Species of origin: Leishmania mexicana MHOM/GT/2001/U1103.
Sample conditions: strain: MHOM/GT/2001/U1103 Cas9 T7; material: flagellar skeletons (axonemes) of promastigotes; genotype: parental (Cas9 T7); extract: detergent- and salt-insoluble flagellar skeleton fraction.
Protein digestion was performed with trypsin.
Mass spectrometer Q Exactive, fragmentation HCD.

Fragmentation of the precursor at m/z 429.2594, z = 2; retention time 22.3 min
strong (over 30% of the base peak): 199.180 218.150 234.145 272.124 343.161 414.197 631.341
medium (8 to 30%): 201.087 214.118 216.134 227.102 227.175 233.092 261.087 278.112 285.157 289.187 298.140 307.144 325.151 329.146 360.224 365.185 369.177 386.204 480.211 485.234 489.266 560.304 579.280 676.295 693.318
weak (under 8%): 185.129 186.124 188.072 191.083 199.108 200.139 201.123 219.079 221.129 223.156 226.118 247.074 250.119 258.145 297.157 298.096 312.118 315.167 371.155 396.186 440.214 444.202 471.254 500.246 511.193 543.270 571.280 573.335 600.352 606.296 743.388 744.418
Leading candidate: LIAAEAAAK (confidence 0.99)
Calculated mass: 856.5018 Da
Precursor mass error: +2.8 ppm
Explained intensity: 48%
Protein: Putative 60S ribosomal protein L27A/L29 (LMXM_34_3760, E9B6Q4)
Residues: 81-89
Protein's organism: Leishmania mexicana
Ions assigned:
199.180,a2+
200.139,y2-H2O+
201.123,y2-NH3+
214.118,internal AAA
218.150,y2+
227.175,b2+
272.124,internal AAE
289.187,y3+
343.161,internal AAEA
360.224,y4+
471.254,y5-H2O+
489.266,y5+
560.304,y6+
631.341,y7+
744.418,y8+
Likely interfering peptide: YNVDMSK, charge 2, m/z 428.70; its peaks: y2+ 234.145, b2+ 278.112, y3+ 365.185, y4+ 480.211, y5+ 579.280, y6+ 693.318